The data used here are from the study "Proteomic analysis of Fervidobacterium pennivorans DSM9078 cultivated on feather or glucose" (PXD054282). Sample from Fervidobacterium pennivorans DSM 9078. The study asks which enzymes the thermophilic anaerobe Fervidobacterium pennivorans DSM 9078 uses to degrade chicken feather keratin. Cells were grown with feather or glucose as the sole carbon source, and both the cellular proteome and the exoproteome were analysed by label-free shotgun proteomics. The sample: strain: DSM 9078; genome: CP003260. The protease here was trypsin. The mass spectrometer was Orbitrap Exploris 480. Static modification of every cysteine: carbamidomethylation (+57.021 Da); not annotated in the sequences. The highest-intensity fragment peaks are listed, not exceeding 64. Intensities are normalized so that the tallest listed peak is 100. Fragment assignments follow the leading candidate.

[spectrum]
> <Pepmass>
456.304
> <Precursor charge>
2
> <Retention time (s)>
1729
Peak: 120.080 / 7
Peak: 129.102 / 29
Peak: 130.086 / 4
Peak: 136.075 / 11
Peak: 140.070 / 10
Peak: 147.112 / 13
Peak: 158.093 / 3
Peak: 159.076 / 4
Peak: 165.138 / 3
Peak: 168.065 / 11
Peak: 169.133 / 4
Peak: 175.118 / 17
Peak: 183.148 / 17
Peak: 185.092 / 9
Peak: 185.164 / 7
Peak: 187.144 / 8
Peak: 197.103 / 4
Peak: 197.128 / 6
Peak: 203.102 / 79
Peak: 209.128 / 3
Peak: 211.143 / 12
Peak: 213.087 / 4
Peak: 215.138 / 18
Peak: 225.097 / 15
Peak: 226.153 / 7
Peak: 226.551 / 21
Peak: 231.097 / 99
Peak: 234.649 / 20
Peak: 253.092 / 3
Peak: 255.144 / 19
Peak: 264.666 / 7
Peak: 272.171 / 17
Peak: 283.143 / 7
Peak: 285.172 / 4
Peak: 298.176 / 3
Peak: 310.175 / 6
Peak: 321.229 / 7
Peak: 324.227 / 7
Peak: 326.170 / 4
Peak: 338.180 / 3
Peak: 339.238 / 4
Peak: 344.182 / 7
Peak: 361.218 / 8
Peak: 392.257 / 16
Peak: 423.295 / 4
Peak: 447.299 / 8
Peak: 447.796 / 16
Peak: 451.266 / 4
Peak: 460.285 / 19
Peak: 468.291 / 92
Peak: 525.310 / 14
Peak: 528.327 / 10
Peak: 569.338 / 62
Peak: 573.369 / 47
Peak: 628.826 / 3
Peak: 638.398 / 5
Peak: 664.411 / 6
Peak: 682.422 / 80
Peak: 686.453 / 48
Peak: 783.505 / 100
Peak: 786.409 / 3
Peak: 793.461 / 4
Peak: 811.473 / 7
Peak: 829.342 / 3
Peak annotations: 158.093 -> y1-NH3, 175.118 -> y1, 209.128 -> b2-NH3, 226.153 -> b2, 321.229 -> b3-H2O, 324.227 -> int. PLL, 339.238 -> b3, 361.218 -> y3, 392.257 -> y7++, 423.295 -> int. PLLV, 447.299 -> precursor-H2O++, 460.285 -> y4, 573.369 -> y5, 686.453 -> y6, 783.505 -> y7
Hits:
* KPLLVSVR, 99%
Modifications: none
Share of listed intensity explained: 27%
Bond coverage: 6 of 7
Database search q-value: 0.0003
Organism: Fervidobacterium pennivorans
Measured neutral mass: 910.593 Da